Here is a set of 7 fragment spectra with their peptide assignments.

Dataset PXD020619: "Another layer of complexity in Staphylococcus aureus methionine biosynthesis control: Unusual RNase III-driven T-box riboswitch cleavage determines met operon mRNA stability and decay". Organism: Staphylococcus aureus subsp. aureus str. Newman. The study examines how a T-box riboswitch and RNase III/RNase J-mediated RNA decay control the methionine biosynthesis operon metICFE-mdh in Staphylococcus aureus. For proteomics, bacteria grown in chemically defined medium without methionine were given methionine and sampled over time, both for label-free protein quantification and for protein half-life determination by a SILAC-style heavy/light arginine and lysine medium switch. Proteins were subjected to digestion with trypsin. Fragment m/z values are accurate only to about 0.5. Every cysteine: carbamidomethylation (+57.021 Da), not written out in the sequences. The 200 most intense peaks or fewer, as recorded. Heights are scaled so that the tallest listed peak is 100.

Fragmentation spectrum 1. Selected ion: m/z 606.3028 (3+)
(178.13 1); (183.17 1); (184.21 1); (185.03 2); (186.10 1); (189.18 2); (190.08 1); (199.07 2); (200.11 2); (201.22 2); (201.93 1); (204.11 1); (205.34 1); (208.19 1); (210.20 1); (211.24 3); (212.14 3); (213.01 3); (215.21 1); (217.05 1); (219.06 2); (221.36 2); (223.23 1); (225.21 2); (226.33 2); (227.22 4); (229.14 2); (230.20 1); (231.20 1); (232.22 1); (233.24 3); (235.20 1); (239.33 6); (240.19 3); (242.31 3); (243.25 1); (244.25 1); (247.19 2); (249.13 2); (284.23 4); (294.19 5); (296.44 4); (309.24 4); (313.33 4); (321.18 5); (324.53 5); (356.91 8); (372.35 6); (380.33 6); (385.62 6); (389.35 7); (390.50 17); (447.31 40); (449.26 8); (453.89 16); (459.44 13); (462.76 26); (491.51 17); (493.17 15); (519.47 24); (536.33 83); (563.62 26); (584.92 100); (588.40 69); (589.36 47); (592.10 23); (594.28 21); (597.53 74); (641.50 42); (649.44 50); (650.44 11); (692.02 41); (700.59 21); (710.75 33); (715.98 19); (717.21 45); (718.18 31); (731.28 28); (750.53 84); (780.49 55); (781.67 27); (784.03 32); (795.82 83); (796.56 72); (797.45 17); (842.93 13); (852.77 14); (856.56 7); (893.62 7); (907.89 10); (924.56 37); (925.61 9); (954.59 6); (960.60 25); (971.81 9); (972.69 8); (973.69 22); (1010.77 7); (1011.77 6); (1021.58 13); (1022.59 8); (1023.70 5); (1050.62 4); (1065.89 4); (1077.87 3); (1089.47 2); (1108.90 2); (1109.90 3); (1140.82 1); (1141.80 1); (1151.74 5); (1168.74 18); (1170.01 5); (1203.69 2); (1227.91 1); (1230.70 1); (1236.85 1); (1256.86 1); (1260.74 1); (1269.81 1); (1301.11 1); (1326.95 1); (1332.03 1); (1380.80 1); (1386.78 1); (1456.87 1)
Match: YCINSAAIQFIPYEK [confident, 99%]
Monoisotopic mass: 1815.8866 Da
Protein's organism: Staphylococcus aureus
Peak annotations:
b8++ 447.31
y7-H2O++ 453.89
y7++ 462.76
y8++ 519.47
y4 536.33
b10++ 584.92
b11++ 641.50
y5 649.44
y5 13C 650.44
b7 780.49
b7 13C 781.67
y6 796.56
y6 13C 797.45
b8 893.62
y7 924.56
y7 13C 925.61
b9 1021.58
b9 13C 1022.59
b10 1168.74
y12 1380.80

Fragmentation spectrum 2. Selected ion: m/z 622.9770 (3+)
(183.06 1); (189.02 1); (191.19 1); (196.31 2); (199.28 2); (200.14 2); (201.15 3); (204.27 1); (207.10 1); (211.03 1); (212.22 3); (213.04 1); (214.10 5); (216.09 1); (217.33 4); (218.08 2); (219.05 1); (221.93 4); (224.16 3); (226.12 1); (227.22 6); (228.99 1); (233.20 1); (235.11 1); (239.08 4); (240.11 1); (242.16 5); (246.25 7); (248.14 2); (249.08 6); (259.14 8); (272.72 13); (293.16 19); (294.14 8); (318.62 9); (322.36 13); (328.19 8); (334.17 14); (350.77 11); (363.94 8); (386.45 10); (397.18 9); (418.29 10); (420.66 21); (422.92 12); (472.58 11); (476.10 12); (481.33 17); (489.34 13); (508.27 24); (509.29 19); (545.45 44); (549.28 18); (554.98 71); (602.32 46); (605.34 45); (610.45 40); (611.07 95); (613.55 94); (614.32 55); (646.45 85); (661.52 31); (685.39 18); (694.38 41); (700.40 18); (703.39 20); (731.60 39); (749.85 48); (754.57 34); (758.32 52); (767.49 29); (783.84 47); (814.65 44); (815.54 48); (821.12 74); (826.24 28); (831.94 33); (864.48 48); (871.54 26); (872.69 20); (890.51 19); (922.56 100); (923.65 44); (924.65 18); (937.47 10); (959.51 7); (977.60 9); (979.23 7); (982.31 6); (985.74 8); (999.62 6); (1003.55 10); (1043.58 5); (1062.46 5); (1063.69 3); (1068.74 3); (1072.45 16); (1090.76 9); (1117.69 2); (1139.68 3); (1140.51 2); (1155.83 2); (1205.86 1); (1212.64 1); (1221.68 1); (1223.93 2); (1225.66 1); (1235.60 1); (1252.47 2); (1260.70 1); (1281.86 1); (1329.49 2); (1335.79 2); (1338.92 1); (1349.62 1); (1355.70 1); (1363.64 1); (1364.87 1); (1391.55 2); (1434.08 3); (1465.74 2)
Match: DAFQEADILSMTSPITK [confident, 99%]
Monoisotopic mass: 1865.9081 Da
Protein's organism: Staphylococcus aureus
Peak annotations:
y2 248.14
b3 334.17
y9++ 489.34
y5 545.45
b11-H2O++ 602.32
y6 646.45
y13++ 703.39
y14++ 767.49
y8 864.48
b8 890.51
y9-H2O 959.51
y9 977.60
b9 1003.55
y10 1090.76

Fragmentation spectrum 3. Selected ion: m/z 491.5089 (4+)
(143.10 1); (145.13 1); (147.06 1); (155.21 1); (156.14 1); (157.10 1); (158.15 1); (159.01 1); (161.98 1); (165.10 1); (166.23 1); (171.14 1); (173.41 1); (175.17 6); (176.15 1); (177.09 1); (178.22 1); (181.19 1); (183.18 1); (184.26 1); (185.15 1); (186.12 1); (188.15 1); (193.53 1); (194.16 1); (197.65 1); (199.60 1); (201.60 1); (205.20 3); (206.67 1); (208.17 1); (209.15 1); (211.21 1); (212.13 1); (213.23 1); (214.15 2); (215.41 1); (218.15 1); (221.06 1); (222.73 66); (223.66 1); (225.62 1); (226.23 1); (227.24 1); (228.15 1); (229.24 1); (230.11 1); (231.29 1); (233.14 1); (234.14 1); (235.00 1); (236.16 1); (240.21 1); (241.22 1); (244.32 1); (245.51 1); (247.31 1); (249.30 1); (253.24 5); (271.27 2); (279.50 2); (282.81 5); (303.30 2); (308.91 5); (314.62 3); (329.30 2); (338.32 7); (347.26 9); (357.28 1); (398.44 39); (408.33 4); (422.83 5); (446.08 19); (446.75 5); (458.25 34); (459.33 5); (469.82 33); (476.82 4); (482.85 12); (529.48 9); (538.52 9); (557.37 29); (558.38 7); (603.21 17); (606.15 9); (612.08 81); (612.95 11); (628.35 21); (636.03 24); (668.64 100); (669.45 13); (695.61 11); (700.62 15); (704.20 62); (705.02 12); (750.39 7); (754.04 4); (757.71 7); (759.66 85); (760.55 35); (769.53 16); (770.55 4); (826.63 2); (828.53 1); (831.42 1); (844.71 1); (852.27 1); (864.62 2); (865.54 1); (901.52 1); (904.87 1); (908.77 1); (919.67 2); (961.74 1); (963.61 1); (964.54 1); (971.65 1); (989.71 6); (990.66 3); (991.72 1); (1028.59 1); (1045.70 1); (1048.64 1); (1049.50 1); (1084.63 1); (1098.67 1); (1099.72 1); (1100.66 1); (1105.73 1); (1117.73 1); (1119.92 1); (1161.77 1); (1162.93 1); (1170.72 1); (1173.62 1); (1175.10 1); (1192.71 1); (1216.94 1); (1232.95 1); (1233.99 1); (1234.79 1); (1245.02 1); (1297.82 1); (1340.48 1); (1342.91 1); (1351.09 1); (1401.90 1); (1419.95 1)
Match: RDGEVALFRPEENFKR [confident, 99%]
Monoisotopic mass: 1962.0072 Da
Protein's organism: Staphylococcus aureus
Peak annotations:
y1 175.17
b5++ 279.50
y4++ 282.81
y2 303.30
b6++ 314.62
b3 329.30
y5++ 347.26
y9+++ 408.33
y10+++ 446.08
b4 458.25
b4 13C 459.33
y11+++ 469.82
y8++ 538.52
b5 557.37
b5 13C 558.38
y15+++ or y9-H2O++ 603.21
y9++ 612.08
b6 628.35
b11++ 636.03
y10++ 668.64
b12++ 700.62
y11++ 704.20
b13++ 757.71

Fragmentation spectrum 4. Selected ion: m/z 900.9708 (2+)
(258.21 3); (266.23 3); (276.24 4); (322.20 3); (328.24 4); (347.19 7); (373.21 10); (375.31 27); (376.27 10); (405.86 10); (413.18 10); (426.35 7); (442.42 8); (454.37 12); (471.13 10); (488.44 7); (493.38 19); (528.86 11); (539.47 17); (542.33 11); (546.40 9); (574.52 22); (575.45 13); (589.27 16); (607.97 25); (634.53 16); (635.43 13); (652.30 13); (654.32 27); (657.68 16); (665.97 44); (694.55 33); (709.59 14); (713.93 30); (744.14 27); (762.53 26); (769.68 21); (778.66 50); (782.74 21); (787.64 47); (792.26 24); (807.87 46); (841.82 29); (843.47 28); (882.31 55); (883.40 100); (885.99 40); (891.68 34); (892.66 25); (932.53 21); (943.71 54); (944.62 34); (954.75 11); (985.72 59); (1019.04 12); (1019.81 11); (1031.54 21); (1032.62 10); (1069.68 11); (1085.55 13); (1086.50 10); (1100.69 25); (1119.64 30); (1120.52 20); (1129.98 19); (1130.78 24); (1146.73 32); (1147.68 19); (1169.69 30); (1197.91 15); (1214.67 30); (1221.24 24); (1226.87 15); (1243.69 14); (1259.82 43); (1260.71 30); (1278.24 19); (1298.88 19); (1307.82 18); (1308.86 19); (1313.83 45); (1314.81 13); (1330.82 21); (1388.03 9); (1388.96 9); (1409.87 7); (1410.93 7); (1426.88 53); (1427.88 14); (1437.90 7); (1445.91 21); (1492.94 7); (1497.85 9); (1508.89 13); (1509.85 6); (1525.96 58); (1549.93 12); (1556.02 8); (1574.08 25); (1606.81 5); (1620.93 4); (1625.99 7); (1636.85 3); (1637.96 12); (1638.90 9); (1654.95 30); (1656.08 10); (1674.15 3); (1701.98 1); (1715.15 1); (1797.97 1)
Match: NIQDTEDLREVIVEK [confident, 99%]
Monoisotopic mass: 1799.9265 Da
Protein's organism: Staphylococcus aureus
Peak annotations:
y2-H2O 258.21
y2 276.24
a3 328.24
y3 375.31
y3 13C 376.27
b4-NH3 454.37
y4 488.44
y11++ 665.97
y13-H2O++ 778.66
y13++ 787.64
precursor-H2O++ 891.68
y8 985.72
b9 1085.55
b9 13C 1086.50
y9 1100.69
b10 1214.67
b11 1313.83
b11 13C 1314.81
y11 1330.82
b12-NH3 1409.87
b12-NH3 13C 1410.93
b12 1426.88
y12 1445.91
b13-NH3 1508.89
b13-NH3 13C 1509.85
b13 1525.96
y13-H2O 1556.02
b14-H2O 1636.85
b14-NH3 1637.96
b14-NH3 13C 1638.90
b14 1654.95
b14 13C 1656.08

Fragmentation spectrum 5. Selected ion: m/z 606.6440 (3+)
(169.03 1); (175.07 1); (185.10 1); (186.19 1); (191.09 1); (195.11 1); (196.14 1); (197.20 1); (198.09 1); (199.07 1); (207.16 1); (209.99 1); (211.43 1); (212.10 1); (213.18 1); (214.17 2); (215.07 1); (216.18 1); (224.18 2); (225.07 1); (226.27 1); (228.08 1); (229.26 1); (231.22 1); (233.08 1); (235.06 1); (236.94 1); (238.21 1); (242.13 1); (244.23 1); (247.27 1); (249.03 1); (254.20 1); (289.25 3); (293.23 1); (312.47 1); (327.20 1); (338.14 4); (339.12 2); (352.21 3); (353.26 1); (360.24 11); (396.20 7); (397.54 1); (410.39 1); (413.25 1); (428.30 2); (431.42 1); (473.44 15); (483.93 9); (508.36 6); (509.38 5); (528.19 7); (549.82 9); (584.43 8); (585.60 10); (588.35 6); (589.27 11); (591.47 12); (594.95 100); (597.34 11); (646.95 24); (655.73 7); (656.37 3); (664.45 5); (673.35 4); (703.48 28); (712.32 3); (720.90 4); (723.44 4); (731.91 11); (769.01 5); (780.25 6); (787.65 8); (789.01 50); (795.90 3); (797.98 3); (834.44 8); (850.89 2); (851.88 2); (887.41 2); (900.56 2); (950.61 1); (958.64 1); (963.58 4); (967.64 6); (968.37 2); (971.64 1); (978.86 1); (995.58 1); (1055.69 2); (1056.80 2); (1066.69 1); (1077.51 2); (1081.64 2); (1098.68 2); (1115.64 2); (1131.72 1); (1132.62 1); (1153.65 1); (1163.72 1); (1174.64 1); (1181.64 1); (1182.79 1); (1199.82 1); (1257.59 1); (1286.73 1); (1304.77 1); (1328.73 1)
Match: QINGLSKNEMTELANR [confident, 99%]
Monoisotopic mass: 1816.9101 Da
Peak annotations:
y2 289.25
b3-H2O 338.14
y6++ 352.21
y3 360.24
b4-NH3 396.20
b8++ 428.30
y4 473.44
b9-H2O++ 483.93
b5-H2O 508.36
y5-H2O 584.43
y11++ 646.95
b12-H2O++ 664.45
b12++ 673.35
y6 703.48
b13-H2O++ 720.90
y13++ 731.91
y14++ 789.01
y7 834.44
y8 963.58
b9-NH3 967.64
b10 1115.64

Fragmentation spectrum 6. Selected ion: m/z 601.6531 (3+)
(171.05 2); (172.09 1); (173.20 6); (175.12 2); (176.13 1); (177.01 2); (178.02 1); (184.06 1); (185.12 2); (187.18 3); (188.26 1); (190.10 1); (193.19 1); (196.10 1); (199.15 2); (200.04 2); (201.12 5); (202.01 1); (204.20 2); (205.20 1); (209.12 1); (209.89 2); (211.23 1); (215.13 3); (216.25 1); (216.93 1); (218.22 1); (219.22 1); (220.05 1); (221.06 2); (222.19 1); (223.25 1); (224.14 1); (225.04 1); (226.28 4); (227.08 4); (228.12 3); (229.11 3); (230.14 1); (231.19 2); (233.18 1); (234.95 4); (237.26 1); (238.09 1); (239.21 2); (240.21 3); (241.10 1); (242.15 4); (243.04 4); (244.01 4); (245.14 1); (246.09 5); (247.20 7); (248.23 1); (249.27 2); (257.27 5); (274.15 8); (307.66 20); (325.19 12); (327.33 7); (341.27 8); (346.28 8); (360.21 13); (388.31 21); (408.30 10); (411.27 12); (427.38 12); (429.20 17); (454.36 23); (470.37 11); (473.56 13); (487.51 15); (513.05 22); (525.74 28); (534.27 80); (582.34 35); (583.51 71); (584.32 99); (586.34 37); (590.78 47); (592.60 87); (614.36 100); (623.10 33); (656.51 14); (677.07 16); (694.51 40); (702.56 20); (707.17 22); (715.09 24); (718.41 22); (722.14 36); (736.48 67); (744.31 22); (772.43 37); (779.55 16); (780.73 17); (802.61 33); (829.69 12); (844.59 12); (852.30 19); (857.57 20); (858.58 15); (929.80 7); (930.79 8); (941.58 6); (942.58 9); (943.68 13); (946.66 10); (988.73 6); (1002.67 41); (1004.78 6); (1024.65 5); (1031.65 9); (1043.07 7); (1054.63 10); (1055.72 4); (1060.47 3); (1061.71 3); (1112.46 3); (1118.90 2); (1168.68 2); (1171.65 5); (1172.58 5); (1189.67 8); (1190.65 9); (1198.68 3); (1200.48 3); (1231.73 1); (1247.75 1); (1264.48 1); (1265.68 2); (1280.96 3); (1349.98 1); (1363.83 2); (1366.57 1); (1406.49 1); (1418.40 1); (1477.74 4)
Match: FVGFATLPINEPEAAAR [confident, 99%]
Monoisotopic mass: 1801.9363 Da
Protein's organism: Staphylococcus aureus
Peak annotations:
y2 246.09
b2 247.20
y6++ 307.66
y4 388.31
b8-H2O++ 408.30
y8++ 429.20
y10++ 534.27
b11-H2O++ 586.34
y11++ 590.78
y6 614.36
y13++ 677.07
b7-H2O 718.41
b7 736.48
b14++ 744.31
y8 857.57
b9 946.66
b10 1060.47
b11-H2O 1171.65
b11 1189.67

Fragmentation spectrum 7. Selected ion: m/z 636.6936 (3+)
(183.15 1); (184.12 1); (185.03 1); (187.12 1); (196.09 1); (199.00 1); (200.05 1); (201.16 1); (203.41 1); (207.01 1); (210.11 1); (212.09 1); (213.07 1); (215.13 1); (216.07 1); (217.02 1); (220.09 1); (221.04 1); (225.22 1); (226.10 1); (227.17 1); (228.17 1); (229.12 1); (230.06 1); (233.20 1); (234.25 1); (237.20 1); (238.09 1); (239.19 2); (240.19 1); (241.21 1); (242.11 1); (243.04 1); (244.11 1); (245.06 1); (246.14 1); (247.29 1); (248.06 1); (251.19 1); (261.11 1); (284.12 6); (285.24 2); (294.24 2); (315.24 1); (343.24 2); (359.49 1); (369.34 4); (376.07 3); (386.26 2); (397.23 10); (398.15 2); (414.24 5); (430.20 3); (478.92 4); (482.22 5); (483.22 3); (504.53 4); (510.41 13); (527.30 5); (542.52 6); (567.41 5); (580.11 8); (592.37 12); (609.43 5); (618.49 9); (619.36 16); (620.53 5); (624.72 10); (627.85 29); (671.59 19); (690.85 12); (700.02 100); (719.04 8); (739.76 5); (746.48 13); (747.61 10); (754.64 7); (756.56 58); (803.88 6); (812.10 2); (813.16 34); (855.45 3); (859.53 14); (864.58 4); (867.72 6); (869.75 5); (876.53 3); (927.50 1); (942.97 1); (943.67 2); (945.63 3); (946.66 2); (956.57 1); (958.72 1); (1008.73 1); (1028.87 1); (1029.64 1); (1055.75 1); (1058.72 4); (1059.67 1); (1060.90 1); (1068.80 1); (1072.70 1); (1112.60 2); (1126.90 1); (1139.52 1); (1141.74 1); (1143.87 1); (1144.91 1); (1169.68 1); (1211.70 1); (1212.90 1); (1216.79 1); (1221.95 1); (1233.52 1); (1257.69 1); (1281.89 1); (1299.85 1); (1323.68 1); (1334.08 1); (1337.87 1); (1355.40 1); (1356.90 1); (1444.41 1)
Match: GLIIIGSAQVNSHTSALAR [confident, 99%]
Monoisotopic mass: 1907.0589 Da
Peak annotations:
b3 284.12
b4 397.23
b4 13C 398.15
y4 430.20
y9++ 478.92
b5 510.41
y16+++ 542.52
b6 567.41
y17+++ 580.11
y11++ 592.37
y6 618.49
y12++ 627.85
y13++ 671.59
y14-H2O++ 690.85
y14++ 700.02
y15++ 756.56
y16++ 813.16
b18++ 867.72
y17++ 869.75